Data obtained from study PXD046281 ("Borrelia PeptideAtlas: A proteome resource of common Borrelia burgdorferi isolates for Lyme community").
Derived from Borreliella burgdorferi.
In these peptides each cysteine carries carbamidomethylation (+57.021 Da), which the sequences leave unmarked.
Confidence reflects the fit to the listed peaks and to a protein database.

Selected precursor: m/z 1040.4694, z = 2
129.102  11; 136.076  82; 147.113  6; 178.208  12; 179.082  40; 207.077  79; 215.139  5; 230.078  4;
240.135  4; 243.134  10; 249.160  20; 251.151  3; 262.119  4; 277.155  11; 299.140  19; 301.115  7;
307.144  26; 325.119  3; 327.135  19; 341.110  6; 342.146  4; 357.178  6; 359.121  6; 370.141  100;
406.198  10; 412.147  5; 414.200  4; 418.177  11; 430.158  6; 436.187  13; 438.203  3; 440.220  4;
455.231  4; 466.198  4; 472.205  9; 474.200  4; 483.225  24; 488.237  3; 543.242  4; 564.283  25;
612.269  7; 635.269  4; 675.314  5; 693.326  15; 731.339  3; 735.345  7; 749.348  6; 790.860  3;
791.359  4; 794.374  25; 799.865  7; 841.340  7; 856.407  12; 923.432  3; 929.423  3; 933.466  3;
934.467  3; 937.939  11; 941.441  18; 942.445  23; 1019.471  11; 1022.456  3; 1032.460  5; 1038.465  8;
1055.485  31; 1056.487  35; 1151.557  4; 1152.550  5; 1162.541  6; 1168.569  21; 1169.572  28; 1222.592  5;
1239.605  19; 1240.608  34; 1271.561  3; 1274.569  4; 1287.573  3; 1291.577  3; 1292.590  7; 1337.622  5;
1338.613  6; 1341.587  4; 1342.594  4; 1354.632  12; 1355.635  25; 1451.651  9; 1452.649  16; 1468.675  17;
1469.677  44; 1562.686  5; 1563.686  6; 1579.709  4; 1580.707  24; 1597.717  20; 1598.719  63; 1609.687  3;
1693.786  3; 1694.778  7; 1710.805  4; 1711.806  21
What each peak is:
147.113: y(1) +K
307.144: y(2) +C
436.187: y(3) +E
564.283: y(4) +K
693.326: y(5) +E
794.374: y(6) +T
941.441: y(7) +F
1055.485: y(8) +N
1168.569: y(9) +L
1239.605: y(10) +A
1354.632: y(11) +D
1469.677: y(12) +N[Deamidated]
735.345: y(12)^2+
1598.719: y(13) +E
799.865: y(13)^2+
1711.806: y(14) +I
856.407: y(14)^2+
937.939: y(15)^2+ +Y
841.340: b(6)
129.102: y(1)-H2O
418.177: y(3)-H2O
675.314: y(5)-H2O
923.432: y(7)-H2O
1038.465: y(8)-NH3
1151.557: y(9)-NH3
1222.592: y(10)-NH3
1337.622: y(11)-NH3
1451.651: y(12)-H2O
1452.649: y(12)-NH3
1580.707: y(13)-H2O
790.860: y(13)-H2O^2+
1693.786: y(14)-H2O
1694.778: y(14)-NH3
929.423: y(15)-NH3^2+
215.139: int(IE-CO)
243.134: int(IE)
249.160: int(YI-CO)
262.119: int(NF)
277.155: int(YI)
406.198: int(YIE)
414.200: int(DALN)
488.237: int(TEKE)
136.076: imm(Y)
791.359: y(13)-H2O^2+ iso1
1056.487: y(8) iso1
1169.572: y(9) iso1
1338.613: y(11)-NH3 iso1
Shortlist:
  [Acetyl]-YYIEN[Deamidated]DALNFTEKECK (confidence 95%)
Elemental formula: C92H134N20O33S
Precursor mass error: +4.8 ppm
Share of listed intensity explained: 54%
Backbone bonds with an ion: 15 of 15
Precursor neutral mass: 2078.924 Da